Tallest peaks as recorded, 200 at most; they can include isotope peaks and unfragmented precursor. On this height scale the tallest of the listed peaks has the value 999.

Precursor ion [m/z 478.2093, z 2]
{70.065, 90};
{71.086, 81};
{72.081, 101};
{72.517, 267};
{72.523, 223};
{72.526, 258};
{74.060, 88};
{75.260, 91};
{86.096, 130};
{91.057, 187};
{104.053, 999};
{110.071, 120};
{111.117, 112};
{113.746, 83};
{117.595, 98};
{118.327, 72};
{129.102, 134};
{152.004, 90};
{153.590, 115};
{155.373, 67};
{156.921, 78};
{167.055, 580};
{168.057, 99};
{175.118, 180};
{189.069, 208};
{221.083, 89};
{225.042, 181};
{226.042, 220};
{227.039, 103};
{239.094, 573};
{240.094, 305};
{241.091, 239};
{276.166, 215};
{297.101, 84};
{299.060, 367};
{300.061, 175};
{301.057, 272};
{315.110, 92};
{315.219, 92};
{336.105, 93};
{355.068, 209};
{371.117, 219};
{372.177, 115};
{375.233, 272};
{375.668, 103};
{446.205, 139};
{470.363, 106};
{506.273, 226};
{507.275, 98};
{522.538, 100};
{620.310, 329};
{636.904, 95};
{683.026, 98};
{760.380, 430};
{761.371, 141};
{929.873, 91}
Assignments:
y1 175.12
y2 276.17
y3 375.23
y4 506.27
y5 620.31
b2 189.07
b3 336.11
y6-NH3²⁺ 375.67
int(NMVT) 446.21
immonium V 72.08
immonium T 74.06
immonium M 104.05
y4 isotope 507.28
Sequences that fit:
#1 MGM[Oxidation]NMVTR (confidence 95%)
Modified residues: oxidation on M3
Calculated monoisotopic mass: 954.4085 Da
Precursor mass error: -4.7 ppm
Intensity explained: 29%
Cleavages seen: 6 of 7
From protein: 6-phosphogluconate dehydrogenase (Decarboxylating) (gnd, A0A0K2GAZ1)
Position in protein: 11-18
Species: Nitrospira moscoviensis
Order taken from the database: M1-G2

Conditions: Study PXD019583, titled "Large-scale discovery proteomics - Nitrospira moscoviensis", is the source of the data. The sample was obtained from Nitrospira moscoviensis. Sample conditions: run type: fraction series; strain: M-1; genome: NZ_CP011801.1; material: cells; medium: NOB mineral salts medium with nitrite; setting: membrane bioreactor, steady state; extract: soluble protein fraction, high pH reversed-phase fractionated; fraction: high pH fraction 5. The digesting enzyme was trypsin. Measurements were performed with Q Exactive as the instrument.